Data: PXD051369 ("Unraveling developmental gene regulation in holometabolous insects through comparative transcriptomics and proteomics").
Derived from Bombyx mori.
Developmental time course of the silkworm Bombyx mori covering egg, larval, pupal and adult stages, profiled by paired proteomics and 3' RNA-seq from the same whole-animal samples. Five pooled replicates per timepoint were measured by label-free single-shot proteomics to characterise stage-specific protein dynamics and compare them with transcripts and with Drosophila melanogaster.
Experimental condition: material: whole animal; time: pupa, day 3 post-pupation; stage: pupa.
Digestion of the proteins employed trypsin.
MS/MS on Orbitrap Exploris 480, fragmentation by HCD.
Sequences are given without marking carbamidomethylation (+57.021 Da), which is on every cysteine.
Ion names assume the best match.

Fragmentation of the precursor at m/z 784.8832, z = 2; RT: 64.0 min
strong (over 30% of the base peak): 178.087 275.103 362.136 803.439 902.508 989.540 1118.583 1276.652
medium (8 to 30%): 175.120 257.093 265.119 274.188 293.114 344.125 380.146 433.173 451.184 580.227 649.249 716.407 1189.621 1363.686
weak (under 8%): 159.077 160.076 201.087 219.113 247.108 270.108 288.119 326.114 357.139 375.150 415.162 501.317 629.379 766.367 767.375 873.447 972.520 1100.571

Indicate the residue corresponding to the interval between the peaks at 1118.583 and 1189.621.
Between the peaks lies a gap of 71.038, matching alanine (A), for which the residue mass is 71.037.

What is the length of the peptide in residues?
Length: 14 residues.

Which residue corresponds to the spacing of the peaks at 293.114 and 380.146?
They sit 87.032 apart, and that matches serine (S) (residue mass 87.032).

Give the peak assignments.
y1 +R: 175.12
y2 +V: 274.19
y4 +NI: 501.32
y5 +Q: 629.38
y6 +S: 716.41
y7 +S: 803.44
y8 +V: 902.51
y9 +S: 989.54
y10 +E: 1118.58
y11 +A: 1189.62
y12 +S: 1276.65
y13 +S: 1363.69
b2 +[+42.0106]-YS: 293.11
b3 +S: 380.15
b4 +A: 451.18
b5 +E: 580.23
y9-NH3: 972.52
y10-H2O: 1100.57
b2-H2O: 275.10
b3-H2O: 362.14
b4-H2O: 433.17
b6-H2O: 649.25
a1: 178.09
a2: 265.12
int. SA: 159.08
int. AE: 201.09
int. SAE-H2O: 270.11
int. SAE: 288.12
int. SSAE: 375.15

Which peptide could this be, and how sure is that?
{"[+42.0106]-YSSAESVSSQNIVR": "very likely"}

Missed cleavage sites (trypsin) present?
The peptide contains none.

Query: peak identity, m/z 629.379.
m/z 629.379: y5, the last 5 residues (QNIVR), charge 1+.

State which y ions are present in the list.
y1, y2, y4, y5, y6, y7, y8, y9, y10, y11, y12 and y13.